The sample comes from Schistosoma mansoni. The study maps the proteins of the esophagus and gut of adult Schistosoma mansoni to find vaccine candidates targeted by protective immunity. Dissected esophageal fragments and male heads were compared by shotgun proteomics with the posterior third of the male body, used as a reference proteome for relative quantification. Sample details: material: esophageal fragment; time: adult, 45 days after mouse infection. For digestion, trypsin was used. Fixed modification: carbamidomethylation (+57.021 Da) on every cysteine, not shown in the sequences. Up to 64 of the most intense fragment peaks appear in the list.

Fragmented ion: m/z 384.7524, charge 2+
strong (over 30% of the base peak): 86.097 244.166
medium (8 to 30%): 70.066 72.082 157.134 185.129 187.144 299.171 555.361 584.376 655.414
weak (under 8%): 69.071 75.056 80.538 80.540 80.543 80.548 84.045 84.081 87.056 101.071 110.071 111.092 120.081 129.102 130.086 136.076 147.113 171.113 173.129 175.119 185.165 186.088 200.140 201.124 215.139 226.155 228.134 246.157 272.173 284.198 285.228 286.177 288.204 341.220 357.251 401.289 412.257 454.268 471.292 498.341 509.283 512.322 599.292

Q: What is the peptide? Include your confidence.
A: LAINLPK
Probability correct: 0.99
Other contenders: none close

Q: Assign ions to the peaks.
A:
147.113 → y1
244.166 → y2
357.251 → y3
471.292 → y4
584.376 → y5
655.414 → y6
185.129 → b2
412.257 → b4
129.102 → y1-18
130.086 → y1-17
226.155 → y2-18
454.268 → y4-17
157.134 → a2
200.140 → int IN-28
228.134 → int IN
299.171 → int AIN
341.220 → int INL
70.066 → immonium P
84.081 → immonium K-17
86.097 → immonium L/I
87.056 → immonium N

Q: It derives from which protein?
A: Solute carrier family, putative (A0A3Q0KSC3), residues 377 to 383; the same sequence is also encoded elsewhere (other genes: 1).

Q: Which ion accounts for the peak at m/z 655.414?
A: Assignment for m/z 655.414: y6, i.e. the last 6 residues (AINLPK), charge 1+.